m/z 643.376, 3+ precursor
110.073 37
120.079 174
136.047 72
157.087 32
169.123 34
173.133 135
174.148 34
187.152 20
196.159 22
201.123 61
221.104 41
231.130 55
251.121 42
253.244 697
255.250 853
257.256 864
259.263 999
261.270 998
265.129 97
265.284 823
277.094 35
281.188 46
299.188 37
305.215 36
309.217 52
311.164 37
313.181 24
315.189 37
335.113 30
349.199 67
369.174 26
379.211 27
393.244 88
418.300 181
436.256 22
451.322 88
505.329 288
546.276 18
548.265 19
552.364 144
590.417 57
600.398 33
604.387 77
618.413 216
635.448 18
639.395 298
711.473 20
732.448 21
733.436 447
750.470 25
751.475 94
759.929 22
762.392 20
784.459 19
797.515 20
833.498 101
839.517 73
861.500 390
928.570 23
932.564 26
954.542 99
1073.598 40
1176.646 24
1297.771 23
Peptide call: [TMTpro]-ISLDQIDSLSTK[TMTpro] [secure]
Modified residues: a TMTpro tag on the N-terminus and a TMTpro tag on K12
Formula: C72[13C]14H148N16[15N]4O28
Explained intensity: 25%
Measured neutral mass: 1927.106 Da
Residues whose order the peaks leave open: none
Annotated peaks:
305.22 → intact tag
418.30 → b1
451.32 → y1
505.33 → b2
552.36 → y2
590.42 → a3
600.40 → b3-H2O
618.41 → b3
639.40 → y3
733.44 → b4
839.52 → y5
861.50 → b5
954.54 → y6
1176.65 → b8

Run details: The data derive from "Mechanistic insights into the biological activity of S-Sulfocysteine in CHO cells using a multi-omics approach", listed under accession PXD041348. Organism(s): Cricetulus griseus. Recorded for this sample: run type: fraction series; strain: CHO-K1 GS; material: cells; extract: tryptic peptides, high pH reversed-phase fraction; fraction: fraction 3. Enzymatic digestion was performed using trypsin. Mass spectrometer: timsTOF Pro.